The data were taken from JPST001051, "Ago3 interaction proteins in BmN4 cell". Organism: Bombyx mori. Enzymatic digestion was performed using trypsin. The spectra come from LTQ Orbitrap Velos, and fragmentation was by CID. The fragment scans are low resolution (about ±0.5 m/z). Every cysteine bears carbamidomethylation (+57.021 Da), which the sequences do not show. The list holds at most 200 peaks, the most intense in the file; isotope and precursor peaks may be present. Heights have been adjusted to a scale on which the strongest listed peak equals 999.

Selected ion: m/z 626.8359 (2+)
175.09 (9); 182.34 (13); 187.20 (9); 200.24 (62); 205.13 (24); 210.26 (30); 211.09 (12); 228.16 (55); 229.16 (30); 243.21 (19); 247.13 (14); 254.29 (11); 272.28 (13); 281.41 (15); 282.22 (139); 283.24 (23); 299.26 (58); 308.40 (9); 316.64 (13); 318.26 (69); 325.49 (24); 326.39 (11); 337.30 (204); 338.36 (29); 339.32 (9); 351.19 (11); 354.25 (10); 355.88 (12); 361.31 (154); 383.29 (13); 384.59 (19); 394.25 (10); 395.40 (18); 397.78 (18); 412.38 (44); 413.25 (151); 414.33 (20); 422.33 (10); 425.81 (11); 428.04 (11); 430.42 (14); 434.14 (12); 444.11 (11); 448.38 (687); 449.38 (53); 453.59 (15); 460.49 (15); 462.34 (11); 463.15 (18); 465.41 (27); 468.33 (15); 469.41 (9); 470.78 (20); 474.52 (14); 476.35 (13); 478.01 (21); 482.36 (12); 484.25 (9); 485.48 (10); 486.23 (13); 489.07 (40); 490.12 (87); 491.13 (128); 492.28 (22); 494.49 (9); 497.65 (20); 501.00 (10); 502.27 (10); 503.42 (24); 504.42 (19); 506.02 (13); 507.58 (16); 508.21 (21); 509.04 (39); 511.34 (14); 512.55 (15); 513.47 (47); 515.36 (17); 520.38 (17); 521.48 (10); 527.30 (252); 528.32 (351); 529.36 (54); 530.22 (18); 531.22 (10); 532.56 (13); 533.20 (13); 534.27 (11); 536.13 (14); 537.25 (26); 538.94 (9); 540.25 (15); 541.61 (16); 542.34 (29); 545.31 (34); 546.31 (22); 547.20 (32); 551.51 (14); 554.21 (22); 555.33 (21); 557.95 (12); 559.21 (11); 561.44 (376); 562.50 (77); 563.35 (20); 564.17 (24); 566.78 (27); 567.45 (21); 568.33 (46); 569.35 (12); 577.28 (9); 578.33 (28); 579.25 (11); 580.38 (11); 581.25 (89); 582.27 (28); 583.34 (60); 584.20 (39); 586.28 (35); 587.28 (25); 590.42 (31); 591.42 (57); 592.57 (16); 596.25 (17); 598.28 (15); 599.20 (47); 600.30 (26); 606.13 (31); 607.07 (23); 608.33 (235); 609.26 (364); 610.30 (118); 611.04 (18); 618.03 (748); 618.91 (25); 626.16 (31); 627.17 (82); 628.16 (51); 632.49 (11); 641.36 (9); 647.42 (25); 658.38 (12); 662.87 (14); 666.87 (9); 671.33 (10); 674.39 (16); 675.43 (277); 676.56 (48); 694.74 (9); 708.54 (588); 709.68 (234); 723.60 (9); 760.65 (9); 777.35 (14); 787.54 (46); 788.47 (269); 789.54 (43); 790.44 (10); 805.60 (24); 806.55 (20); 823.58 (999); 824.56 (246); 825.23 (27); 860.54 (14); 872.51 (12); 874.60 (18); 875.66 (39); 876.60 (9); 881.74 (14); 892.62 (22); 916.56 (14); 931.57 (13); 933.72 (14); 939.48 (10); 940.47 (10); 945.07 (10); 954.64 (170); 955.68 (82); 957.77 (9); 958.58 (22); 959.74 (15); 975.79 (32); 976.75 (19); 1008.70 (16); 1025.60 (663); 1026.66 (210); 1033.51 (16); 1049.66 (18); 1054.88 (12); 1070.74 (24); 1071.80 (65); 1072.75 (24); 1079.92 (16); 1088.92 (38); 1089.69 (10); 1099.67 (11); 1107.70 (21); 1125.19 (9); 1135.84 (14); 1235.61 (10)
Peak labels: 361.31 is y(3)+, 448.38 is y(4)+, 561.44 is y(5)+, 708.54 is y(6)+, 823.58 is y(7)+, 954.64 is y(8)+, 1025.60 is y(9)+, 228.16 is b(2)+, 299.26 is b(3)+, 545.31 is b(5)+, 892.62 is b(8)+, 1107.70 is y(10)-NH3+, 210.26 is b(2)-H2O+, 282.22 is b(3)-NH3+, 413.25 is b(4)-NH3+, 527.30 is b(5)-H2O+, 528.32 is b(5)-NH3+, 675.43 is b(6)-NH3+, 787.54 is b(7)-H2O+, 788.47 is b(7)-NH3+, 200.24 is a(2)+, 618.03 is prec-H2O++, 414.33 is b(4)-NH3+ 13C, 449.38 is y(4)+ 13C, 529.36 is b(5)-NH3+ 13C, 562.50 is y(5)+ 13C, 676.56 is b(6)-NH3+ 13C, 709.68 is y(6)+ 13C, 789.54 is b(7)-NH3+ 13C, 824.56 is y(7)+ 13C, 955.68 is y(8)+ 13C, 1026.66 is y(9)+ 13C
Candidate: QVAMDFLSTLK
Probability: 0.99
Alternatives: -
Modifications: none
Chemical formula: C56H93N13O17S
Cleavages seen: 7 of 10
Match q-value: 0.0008
Observed mass: 1251.657 Da
Residues the ladder does not order: Q1-V2, T9-K11